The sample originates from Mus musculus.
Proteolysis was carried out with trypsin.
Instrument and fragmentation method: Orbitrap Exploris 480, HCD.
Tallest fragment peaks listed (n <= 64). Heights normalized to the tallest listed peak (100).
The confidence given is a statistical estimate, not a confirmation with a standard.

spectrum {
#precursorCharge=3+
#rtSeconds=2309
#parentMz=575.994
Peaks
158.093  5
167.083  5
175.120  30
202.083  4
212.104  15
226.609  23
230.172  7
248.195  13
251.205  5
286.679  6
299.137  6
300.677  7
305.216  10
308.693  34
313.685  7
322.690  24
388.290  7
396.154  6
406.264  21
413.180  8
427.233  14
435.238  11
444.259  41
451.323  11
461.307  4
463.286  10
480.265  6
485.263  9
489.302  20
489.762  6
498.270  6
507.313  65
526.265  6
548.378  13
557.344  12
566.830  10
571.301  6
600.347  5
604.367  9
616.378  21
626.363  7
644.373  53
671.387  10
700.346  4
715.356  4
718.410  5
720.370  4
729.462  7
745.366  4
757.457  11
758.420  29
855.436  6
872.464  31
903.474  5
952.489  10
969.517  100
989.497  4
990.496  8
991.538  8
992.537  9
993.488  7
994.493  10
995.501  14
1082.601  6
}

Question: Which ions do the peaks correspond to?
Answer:
158.093 → y1-17
175.120 → y1
202.083 → int(NS)
212.104 → int(PN)
299.137 → int(PNS)
305.216 → cleaved tag
313.685 → b3-18^2
322.690 → b3^2
406.264 → b1
413.180 → int(PNSN)
427.233 → y4-17
444.259 → y4
485.263 → y9^2
489.302 → b2-18
507.313 → b2
526.265 → int(PNSNL)
557.344 → y5
616.378 → a3
626.363 → b3-18
644.373 → b3
671.387 → y6
729.462 → a4
757.457 → b4
758.420 → y7
855.436 → y8-17
872.464 → y8
952.489 → y9-17
969.517 → y9
1082.601 → y10

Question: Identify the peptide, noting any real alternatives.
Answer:
1. [TMTpro]-TTHLPNSNLPATR, probability 0.99

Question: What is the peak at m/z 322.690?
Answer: The m/z 322.690 peak is b3^2, meaning the first 3 residues (TTH), charge 2+.

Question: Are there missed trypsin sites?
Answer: No missed cleavages.

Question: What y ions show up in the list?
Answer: y1, y4, y5, y6, y7, y8, y9 and y10.

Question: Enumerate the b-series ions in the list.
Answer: b1, b2, b3 and b4.